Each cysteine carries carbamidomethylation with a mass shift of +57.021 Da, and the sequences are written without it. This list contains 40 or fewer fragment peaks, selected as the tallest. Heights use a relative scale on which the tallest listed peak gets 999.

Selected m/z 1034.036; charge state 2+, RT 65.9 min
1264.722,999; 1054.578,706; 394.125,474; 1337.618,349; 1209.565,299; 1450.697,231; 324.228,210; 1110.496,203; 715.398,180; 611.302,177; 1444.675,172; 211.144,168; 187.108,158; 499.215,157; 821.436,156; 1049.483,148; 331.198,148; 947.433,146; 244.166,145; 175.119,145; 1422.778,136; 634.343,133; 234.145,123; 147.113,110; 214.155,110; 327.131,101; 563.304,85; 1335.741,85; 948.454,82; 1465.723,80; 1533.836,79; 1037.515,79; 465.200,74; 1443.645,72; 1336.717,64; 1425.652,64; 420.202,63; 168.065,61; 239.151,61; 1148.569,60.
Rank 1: TAESGAQSAPLPLEGVDISPK
Est. probability: 90%
PTMs: none
Elemental formula: C89H147N23O33
Theoretical neutral mass: 2066.0532 Da
Intensity explained: 43%
Cleavages seen: 8 of 20
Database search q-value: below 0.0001
Precursor neutral mass: 2066.057 Da
Order taken from the database: T1-Q7, P10-L11, P12-E14, G15-I18
Fragment matches:
147.113  y1
244.166  y2
324.228  int(LPL)
331.198  y3
499.215  b6-H2O
611.302  int(PLEGVD)
715.398  y7
1054.578  y10
1264.722  y12
1335.741  y13
1422.778  y14

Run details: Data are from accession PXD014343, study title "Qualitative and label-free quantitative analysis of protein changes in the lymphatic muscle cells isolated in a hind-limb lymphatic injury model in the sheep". The biological material was derived from Ovis aries. Sample details: material: primary lymphatic muscle cells (cultured); medium: DMEM high glucose with 10% fetal bovine serum; pooling: cells pooled from three sheep by leg of origin. The digesting enzyme was trypsin. The instrument in this experiment was Q Exactive.